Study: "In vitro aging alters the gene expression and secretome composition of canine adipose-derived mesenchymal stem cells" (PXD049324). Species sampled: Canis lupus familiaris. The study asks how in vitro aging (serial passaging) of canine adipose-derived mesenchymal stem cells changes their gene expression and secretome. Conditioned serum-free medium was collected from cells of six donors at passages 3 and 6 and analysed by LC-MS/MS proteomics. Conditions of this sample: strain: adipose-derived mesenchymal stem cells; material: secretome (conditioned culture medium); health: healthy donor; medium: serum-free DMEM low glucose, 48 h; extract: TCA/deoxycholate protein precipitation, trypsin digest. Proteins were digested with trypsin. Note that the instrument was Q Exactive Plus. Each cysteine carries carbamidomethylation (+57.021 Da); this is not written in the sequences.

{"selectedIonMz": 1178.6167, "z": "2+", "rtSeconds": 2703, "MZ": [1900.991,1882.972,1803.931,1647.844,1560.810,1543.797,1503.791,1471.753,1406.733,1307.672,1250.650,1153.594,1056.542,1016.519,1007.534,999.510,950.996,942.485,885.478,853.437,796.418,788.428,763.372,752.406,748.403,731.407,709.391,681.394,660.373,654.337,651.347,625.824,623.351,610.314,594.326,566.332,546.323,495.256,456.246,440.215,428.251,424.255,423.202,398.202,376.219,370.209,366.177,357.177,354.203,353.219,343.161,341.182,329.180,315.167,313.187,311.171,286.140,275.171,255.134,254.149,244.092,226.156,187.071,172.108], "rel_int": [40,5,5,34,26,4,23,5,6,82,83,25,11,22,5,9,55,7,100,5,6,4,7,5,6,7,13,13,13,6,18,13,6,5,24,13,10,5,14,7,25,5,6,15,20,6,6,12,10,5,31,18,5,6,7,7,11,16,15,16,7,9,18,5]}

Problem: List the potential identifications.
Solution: GEVGLPGVSGPVGPPGNPGANGLTGAK (99%)

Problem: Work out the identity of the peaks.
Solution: 187.071 b2, 254.149 PGV internal, 275.171 y3, 286.140 b3, 311.171 GPVG internal, 315.167 a4, 329.180 GLTG internal, 341.182 PGVS internal, 343.161 b4, 366.177 PPGN internal, 376.219 y4, 398.202 PGVSG internal, 428.251 a5, 456.246 b5, 495.256 PGVSGP internal, 546.323 y6, 610.314 b7, 625.824 y14²⁺, 654.337 y15²⁺, 660.373 y7, 681.394 a8, 709.391 b8, 731.407 y8, 752.406 y17²⁺, 788.428 y9, 796.418 b9, 853.437 b10, 885.478 y10, 942.485 y22-NH3²⁺, 950.996 y22²⁺, 999.510 y11, 1007.534 y23²⁺, 1056.542 y12, 1153.594 y13, 1250.650 y14, 1307.672 y15, 1406.733 y16, 1471.753 b17, 1503.791 y17, 1543.797 y18-NH3, 1560.810 y18, 1647.844 y19, 1803.931 y21, 1882.972 y22-H2O, 1900.991 y22

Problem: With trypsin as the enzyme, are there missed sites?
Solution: Missed sites: 0.